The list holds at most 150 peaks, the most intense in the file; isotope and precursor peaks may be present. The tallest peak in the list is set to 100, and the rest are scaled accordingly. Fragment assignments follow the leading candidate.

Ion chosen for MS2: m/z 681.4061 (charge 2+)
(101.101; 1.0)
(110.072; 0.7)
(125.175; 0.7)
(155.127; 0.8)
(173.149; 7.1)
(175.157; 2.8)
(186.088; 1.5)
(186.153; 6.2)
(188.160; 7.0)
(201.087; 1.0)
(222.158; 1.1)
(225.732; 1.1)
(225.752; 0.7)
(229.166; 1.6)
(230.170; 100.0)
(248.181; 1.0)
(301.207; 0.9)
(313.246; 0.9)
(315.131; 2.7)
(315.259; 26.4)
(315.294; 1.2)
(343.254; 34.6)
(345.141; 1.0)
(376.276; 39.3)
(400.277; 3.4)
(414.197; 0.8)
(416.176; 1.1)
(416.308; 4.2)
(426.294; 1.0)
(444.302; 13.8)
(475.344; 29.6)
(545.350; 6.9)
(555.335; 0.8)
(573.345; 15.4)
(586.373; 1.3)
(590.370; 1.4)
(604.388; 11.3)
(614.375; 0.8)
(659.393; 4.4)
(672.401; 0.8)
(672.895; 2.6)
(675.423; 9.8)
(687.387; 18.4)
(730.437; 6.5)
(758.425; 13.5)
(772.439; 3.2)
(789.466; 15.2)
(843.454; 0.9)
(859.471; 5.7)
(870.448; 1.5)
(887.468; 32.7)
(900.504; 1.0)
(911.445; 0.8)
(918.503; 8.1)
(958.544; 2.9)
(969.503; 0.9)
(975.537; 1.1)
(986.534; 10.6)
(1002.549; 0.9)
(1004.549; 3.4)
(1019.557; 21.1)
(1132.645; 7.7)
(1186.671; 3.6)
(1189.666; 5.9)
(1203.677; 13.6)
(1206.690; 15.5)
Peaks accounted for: y1 +K[+229.1629] at 376.276, y2 +V at 475.344, y3 +E at 604.388, y4 +A at 675.423, y5 +N at 789.466, y6 +E at 918.503, y7 +T at 1019.557, b1 +[+229.1629]-L at 343.254, b2 +T at 444.302, b3 +E at 573.345, b4 +N at 687.387, b5 +A at 758.425, b6 +E at 887.468, b7 +V at 986.534, y3-H2O at 586.373, y5-NH3 at 772.439, y6-H2O at 900.504, b2-H2O at 426.294, b3-H2O at 555.335, b6-NH3 at 870.448, b7-NH3 at 969.503, a1 at 315.259, a2 at 416.308, a3 at 545.350, a4 at 659.393, a6 at 859.471, a7 at 958.544, precursor-H2O^2+ at 672.401, precursor-NH3^2+ at 672.895, NA internal at 186.088, AE internal at 201.087, ENA internal at 315.131, TEN internal at 345.141, NAEV internal at 414.197, TENA internal at 416.176, tag ion at 230.170
First choice: [+229.1629]-LTENAEVK[+229.1629]
Confidence: almost certain, 99%
Mods: a TMT 6/10/11-plex tag on the N-terminus and a TMT 6/10/11-plex tag on K8
Molecular formula: C54[13C]8H106N12[15N]2O19
Calculated mass: 1360.7968 Da
Precursor mass error: +0.6 ppm
Intensity explained: 82%
Backbone bonds with an ion: 7 of 7
Measured neutral mass: 1360.798 Da
Cleavage: one end was not made by the enzyme
Order taken from the database: none

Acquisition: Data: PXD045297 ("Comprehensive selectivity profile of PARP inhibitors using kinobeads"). The material is from Homo sapiens. The sample: material: lysate mix of HEK293, K-562, HepG2 cells and placenta; method: kinobeads pull-down, TMT labelled. Proteolysis: trypsin.